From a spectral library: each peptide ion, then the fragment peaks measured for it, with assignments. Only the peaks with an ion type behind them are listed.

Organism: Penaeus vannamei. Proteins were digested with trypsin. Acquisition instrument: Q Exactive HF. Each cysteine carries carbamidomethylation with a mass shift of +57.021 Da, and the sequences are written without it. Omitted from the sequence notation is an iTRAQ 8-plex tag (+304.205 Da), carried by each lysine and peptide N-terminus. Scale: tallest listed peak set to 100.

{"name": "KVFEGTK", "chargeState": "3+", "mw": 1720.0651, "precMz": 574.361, "mz_values": [369.257, 305.209, 418.792, 451.314, 609.385, 556.848, 492.327], "intensity_values": [100, 60, 56, 53, 29, 29, 27], "ann": ["b1++", "intact tag", "b2++", "y1", "y3", "b4++", "b3++"]}
Assignment confidence: confident